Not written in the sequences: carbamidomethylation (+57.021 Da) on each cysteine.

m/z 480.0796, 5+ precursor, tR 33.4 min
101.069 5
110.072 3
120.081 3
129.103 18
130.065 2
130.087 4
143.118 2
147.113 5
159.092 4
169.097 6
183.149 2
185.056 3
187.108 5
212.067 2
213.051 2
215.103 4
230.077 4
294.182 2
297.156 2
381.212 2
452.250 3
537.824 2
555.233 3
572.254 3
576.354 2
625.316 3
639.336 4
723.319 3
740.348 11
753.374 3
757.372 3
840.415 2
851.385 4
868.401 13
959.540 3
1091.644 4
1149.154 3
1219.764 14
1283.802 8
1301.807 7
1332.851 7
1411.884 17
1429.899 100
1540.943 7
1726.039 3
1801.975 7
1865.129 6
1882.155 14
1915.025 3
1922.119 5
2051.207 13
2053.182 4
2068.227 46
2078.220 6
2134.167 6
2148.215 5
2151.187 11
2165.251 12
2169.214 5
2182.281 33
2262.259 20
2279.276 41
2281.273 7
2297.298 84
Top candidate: VDNWRPAQPLKNRKIKASFK - 99%
Elemental formula: C109H178N34O27
Precursor error: +0.6 ppm
Share of listed intensity explained: 74%
Cleavages seen: 12 of 19
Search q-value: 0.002
Protein: Carbonic anhydrase 2 (Ca2, P00920)
Location: 241-260
Organism: Mus musculus
Precursor neutral mass: 2395.362 Da
Order not fixed by the main ion series: P6-Q8, K11-K16
Interpreted peaks:
147.113 → y1 +K
294.182 → y2 +F
381.212 → y3 +S
452.250 → y4 +A
1219.764 → y10
1332.851 → y11 +L
1429.899 → y12 +P
1726.039 → y15 +PAQ
1882.155 → y16 +R
2068.227 → y17 +W
2182.281 → y18 +N
1091.644 → y18++
2297.298 → y19 +D
1149.154 → y19++
215.103 → b2 +VD
129.103 → y1-H2O
130.087 → y1-NH3
537.824 → y9-NH3++
1411.884 → y12-H2O
1540.943 → y13-NH3
1865.129 → y16-NH3
2051.207 → y17-NH3
2165.251 → y18-NH3
2279.276 → y19-H2O
187.108 → a2
169.097 → internal PA
230.077 → internal DN
297.156 → internal PAQ
572.254 → internal DNWR
120.081 → Imm-F
159.092 → Imm-W

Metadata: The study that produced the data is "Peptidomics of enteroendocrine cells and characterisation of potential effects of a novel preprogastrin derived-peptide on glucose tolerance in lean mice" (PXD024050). The sample was taken from Mus musculus. Keep in mind that nobody digested this sample with a protease before measuring it. These spectra were measured on Q Exactive.